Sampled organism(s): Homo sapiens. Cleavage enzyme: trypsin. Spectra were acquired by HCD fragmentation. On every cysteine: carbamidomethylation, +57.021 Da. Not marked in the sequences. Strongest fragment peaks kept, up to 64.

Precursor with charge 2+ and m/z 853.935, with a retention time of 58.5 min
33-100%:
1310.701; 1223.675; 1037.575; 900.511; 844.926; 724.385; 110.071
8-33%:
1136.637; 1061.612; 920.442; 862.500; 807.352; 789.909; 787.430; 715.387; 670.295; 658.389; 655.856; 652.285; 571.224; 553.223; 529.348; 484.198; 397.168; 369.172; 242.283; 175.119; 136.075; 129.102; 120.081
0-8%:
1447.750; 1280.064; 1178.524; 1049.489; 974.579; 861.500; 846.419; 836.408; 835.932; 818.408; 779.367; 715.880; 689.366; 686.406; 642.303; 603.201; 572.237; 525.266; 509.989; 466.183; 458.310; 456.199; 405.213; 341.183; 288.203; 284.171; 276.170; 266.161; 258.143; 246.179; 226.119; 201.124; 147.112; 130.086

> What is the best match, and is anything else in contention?
AGMHSSVHLEEAGILR (secure, 99%)

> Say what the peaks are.
110.071 [immonium H], 175.119 [y1], 288.203 [y2], 369.172 [a4], 397.168 [b4], 456.199 [a5], 458.310 [y4], 466.183 [b5-H2O], 484.198 [b5], 529.348 [y5], 553.223 [b6-H2O], 571.224 [b6], 642.303 [a7], 652.285 [b7-H2O], 655.856 [y12(2+)], 658.389 [y6], 670.295 [b7], 715.387 [y13-H2O(2+)], 715.880 [y13-NH3(2+)], 724.385 [y13(2+)], 779.367 [a8], 787.430 [y7], 789.909 [y14(2+)], 807.352 [b8], 818.408 [y15(2+)], 844.926 [parent-H2O(2+)], 900.511 [y8], 920.442 [b9], 1037.575 [y9], 1049.489 [b10], 1136.637 [y10], 1178.524 [b11], 1223.675 [y11], 1310.701 [y12], 1447.750 [y13]
Probable co-eluting peptide: FKEPQAVFYAAEISIGLFFLHK, 3+, precursor 852.46. Ions: 147.112 [y1], 276.170 [b2], 284.171 [y2], 405.213 [b3], 861.500 [y7], 974.579 [y8], 1061.612 [y9]